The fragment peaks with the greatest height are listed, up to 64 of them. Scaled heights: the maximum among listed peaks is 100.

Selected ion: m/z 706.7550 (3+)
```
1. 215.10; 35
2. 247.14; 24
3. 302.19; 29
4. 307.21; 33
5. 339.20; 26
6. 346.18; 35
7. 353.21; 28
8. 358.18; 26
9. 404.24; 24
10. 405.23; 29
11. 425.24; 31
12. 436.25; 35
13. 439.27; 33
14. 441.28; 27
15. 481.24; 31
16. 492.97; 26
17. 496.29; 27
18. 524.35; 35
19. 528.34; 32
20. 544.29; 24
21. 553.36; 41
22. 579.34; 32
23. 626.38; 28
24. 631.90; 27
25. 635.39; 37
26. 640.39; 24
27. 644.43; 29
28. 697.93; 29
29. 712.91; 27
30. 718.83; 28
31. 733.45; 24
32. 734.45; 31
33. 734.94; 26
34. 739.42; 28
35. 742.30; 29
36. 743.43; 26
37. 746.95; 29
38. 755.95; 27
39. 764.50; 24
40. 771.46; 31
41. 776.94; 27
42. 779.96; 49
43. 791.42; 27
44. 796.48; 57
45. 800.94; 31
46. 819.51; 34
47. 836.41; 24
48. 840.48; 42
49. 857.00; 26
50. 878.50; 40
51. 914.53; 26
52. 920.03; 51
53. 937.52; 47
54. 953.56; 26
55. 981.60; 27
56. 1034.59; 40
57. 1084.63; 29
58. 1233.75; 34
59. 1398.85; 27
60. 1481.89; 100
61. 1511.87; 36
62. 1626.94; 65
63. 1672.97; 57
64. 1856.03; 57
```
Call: DVLSTKPVLNKLTVYTTLI
Confidence in the match: 0.60
Assigned peaks: 215.10 b2+, 635.39 y17+++, 840.48 b8+, 878.50 b16-NH3++, 937.52 b17++, 953.56 b9+, 1856.03 b17-H2O+

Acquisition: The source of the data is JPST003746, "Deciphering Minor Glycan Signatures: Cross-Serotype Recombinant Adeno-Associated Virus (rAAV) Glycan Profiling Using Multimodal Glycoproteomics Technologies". Sample details: organism: adeno-associated virus (recombinant vector); strain: AAV serotype 5; material: purified recombinant AAV vector preparation. Enzyme used for proteolysis: Asp-N. Instrument = timsTOF fleX MALDI-2.